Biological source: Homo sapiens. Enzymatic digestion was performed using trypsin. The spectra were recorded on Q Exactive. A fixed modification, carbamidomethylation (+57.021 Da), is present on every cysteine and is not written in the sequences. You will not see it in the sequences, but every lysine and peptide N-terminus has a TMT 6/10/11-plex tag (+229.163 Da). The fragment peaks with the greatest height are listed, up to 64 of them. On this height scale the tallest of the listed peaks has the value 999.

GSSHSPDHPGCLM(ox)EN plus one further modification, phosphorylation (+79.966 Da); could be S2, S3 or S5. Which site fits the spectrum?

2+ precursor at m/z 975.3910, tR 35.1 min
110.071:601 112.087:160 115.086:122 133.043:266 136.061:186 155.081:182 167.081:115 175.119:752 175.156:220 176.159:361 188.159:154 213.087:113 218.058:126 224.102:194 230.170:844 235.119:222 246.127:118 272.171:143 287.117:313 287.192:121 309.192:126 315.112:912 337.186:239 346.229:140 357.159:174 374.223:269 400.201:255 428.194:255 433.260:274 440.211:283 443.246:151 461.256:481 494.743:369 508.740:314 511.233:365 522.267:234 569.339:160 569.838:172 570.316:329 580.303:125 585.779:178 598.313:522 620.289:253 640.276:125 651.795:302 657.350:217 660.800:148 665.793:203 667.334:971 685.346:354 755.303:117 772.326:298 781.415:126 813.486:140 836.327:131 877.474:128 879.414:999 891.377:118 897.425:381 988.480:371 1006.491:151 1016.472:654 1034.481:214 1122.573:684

It sits on S5: GSSHS(ph)PDHPGCLM(ox)EN. Evidence: b3 at 461.256 and b4 at 598.313. Fits S5. Does not fit S3. The fragment evidence, b2 at 374.223, b3 at 461.256 and b4 at 598.313, agrees with S5 but not with S2.

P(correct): 0.99
Ions assigned: 836.327 = y7, 287.192 = b1 +G, 374.223 = b2 +S, 461.256 = b3 +S, 598.313 = b4 +H, 772.326 = y7-CH4SO, 443.246 = b3-H2O, 580.303 = b4-H2O, 667.334 = b5-H3PO4, 879.414 = b7-H3PO4, 440.211 = b7-H3PO4++, 1016.472 = b8-H3PO4, 508.740 = b8-H3PO4++, 585.779 = b10-H3PO4++, 665.793 = b11-H3PO4++, 346.229 = a2, 433.260 = a3, 570.316 = a4, 315.112 = int(PGC), 428.194 = int(PGCL), 110.071 = imm. H, 133.043 = imm. C(cam), 230.170 = cleaved tag